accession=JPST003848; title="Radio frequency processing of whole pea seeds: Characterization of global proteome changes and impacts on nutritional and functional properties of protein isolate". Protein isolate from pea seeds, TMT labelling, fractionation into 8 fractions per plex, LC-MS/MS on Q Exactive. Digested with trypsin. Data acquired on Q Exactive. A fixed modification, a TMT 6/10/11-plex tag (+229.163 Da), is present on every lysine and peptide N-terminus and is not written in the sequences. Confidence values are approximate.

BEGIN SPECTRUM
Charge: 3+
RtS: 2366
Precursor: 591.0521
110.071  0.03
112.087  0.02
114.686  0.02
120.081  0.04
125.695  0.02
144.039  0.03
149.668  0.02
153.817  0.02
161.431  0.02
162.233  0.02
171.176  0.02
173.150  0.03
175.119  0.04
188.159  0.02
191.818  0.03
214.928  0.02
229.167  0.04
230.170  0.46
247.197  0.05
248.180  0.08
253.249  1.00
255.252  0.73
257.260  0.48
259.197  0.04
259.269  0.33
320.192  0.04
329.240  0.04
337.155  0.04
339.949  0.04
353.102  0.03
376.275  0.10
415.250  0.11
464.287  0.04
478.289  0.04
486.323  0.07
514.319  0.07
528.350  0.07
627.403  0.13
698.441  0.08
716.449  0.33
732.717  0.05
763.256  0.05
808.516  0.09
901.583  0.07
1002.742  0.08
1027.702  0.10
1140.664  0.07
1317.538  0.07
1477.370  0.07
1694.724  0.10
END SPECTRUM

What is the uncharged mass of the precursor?
Neutral mass = 3 × (m/z − 1.00728) = 1770.134 Da.

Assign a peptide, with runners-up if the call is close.
GQVIAKPGSVK
Probability correct: 0.99

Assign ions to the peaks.
230.170 → whole tag
259.197 → a1
376.275 → y1
415.250 → b2
486.323 → a3
514.319 → b3
528.350 → b6^2
627.403 → b4
698.441 → b5
716.449 → y5

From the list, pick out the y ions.
y1 and y5.